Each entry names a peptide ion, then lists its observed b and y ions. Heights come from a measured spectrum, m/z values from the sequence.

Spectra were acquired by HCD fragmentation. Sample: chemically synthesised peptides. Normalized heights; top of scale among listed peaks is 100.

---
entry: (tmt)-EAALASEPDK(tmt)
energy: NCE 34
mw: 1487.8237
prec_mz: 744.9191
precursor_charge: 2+
mz_values: [359.213,376.276,430.250,491.303,501.287,588.355,614.371,685.408,717.398,772.440,804.430,875.467,901.483,988.551,1059.588,1113.562,1130.625]
intensity_values: [37.99,100.00,30.00,2.00,47.00,71.00,36.01,26.00,8.00,12.00,18.01,17.00,22.00,9.00,6.00,13.00,7.00]
annotation: ["b1+","y1+","b2+","y2+","b3+","y3+","b4+","b5+","y4+","b6+","y5+","y6+","b7+","y7+","y8+","b9+","y9+"]

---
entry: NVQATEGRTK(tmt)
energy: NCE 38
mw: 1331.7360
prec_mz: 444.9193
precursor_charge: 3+
mz_values: [214.119,345.727,376.276,410.248,460.772,477.323,496.290,560.320]
intensity_values: [9.00,31.01,25.00,11.00,24.00,16.00,52.98,100.00]
annotation: ["b2+","y4++","y1+","y5++","y6++","y2+","y7++","y8++"]

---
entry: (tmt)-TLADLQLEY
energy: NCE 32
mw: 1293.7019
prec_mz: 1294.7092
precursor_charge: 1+
mz_values: [331.218,444.302,515.339,630.366,743.450,871.509,984.593,1113.635]
intensity_values: [13.00,18.01,17.00,100.00,36.01,62.01,25.00,21.00]
annotation: ["b1+","b2+","b3+","b4+","b5+","b6+","b7+","b8+"]

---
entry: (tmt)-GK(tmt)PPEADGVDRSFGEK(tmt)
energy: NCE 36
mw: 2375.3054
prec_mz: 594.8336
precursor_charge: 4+
mz_values: [322.728,376.276,476.774,484.302,505.318,519.821,527.631,562.340,577.335,583.822,605.845,612.333,644.450,655.379,667.686,669.846,705.365,709.408,712.893,796.440,818.412,866.939]
intensity_values: [26.10,17.40,47.83,26.10,8.70,13.05,8.70,34.79,73.93,4.35,26.10,100.00,4.35,17.40,4.35,8.70,30.44,13.05,34.79,17.40,13.05,30.44]
annotation: ["b2++","y1+","y6++","b5++","y2+","b6++","b11+++","y3+","b7++","y8++","b8++","y9++","b2+","b9++","b15+++","y10++","y11++","y4+","b10++","y5+","y13++","y14++"]

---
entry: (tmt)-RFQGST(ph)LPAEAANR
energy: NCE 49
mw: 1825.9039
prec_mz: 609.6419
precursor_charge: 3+
mz_values: [175.119,193.639,267.173,289.162,331.203,359.714,360.199,364.688,386.271,403.230,431.236,533.340,555.253,560.279,631.316,661.398,718.420,728.369,805.452,841.453]
intensity_values: [100.00,18.01,6.00,13.00,18.01,14.00,20.00,4.00,26.00,14.00,77.98,46.00,3.00,32.01,60.01,7.00,10.00,70.02,3.00,9.00]
annotation: ["y1+","b1++","b2++","y2+","b3++","b4++","y3+","y7++","b1+","b5++","y4+","b2+","y10++","y5+","y6+","b3+","b4+","y7+","b5+","y8+"]

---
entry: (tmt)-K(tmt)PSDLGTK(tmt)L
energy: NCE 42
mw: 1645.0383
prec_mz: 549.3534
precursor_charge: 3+
mz_values: [294.218,342.744,386.260,443.774,489.360,500.316,528.826,579.350,587.428,590.407,647.429,760.513,875.540,886.540,962.572,999.624,1056.645,1059.625,1157.693]
intensity_values: [27.00,2.00,7.00,100.00,15.00,6.00,10.00,5.00,24.00,8.00,27.00,22.00,4.00,10.00,4.00,2.00,2.00,28.00,2.00]
annotation: ["b1++","b2++","b3++","b4++","y2+","b5++","b6++","b7++","b1+","y3+","y4+","y5+","y6+","b4+","y7+","b5+","b6+","y8+","b7+"]

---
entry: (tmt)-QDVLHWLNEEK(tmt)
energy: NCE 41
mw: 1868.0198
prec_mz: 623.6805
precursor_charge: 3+
mz_values: [358.229,376.276,411.737,473.256,504.777,505.318,561.319,572.324,634.361,685.408,748.404,822.467,861.488,1047.567]
intensity_values: [5.00,18.99,21.00,47.00,4.00,16.00,2.00,58.98,12.00,100.00,30.00,18.01,21.00,6.00]
annotation: ["b1+","y1+","b5++","b2+","b6++","y2+","b7++","b3+","y3+","b4+","y4+","b5+","y5+","y6+"]

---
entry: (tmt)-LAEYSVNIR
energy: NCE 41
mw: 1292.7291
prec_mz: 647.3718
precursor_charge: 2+
mz_values: [175.119,288.203,343.254,402.246,414.291,501.314,543.334,588.346,706.397,751.410,793.429,880.452,892.498,951.489,1006.541]
intensity_values: [100.00,12.00,45.00,10.00,31.01,8.00,72.02,12.00,48.00,33.01,73.00,13.00,20.00,38.99,24.00]
annotation: ["y1+","y2+","b1+","y3+","b2+","y4+","b3+","y5+","b4+","y6+","b5+","y7+","b6+","y8+","b7+"]

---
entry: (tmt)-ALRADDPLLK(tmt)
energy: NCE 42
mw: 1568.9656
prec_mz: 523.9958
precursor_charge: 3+
mz_values: [285.700,301.207,376.276,378.732,414.291,436.245,484.772,489.360,541.314,597.856,602.444,699.497,756.457,814.524,871.484,1081.620]
intensity_values: [7.00,5.00,34.01,60.01,7.00,100.00,3.00,27.00,3.00,1.00,9.00,43.99,3.00,2.00,9.00,1.00]
annotation: ["b3++","b1+","y1+","b5++","b2+","b6++","b7++","y2+","b8++","b9++","y3+","y4+","b5+","y5+","b6+","b8+"]